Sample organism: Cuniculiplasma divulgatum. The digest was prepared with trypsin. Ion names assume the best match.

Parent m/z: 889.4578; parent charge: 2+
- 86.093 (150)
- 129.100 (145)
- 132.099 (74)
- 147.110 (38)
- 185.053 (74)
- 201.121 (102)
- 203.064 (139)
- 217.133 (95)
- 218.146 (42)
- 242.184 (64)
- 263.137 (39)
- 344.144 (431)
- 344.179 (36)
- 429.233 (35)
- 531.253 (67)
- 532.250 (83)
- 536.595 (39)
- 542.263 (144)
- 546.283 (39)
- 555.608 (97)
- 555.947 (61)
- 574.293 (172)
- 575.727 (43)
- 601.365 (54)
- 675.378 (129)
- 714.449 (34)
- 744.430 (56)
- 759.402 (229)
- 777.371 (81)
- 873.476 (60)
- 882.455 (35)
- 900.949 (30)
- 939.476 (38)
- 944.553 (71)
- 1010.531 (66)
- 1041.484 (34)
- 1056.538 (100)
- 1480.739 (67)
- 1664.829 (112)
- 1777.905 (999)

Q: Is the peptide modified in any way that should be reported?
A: No, there is none to report.

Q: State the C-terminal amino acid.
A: Lysine, i.e. K.

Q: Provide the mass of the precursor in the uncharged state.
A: Multiplying (m/z − 1.00728) by 2 gives a neutral mass of 1776.901 Da.

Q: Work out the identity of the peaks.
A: 147.110 = y1+ | 218.146 = y2+ | 744.430 = y7+ | 873.476 = y8+ | 1010.531 = y9+ | 1480.739 = y13+ | 1664.829 = y15+ | 201.121 = b2+ | 574.293 = b10++ | 1777.905 = precursor+

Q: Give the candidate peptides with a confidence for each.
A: LSPNENIHEIGDQIAK
Estimated confidence: high, 99%

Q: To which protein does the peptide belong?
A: Uncharacterized protein (CPM_0699, A0A1R4A6G3), residues 87 to 102 (other genes whose proteins hold it: 1).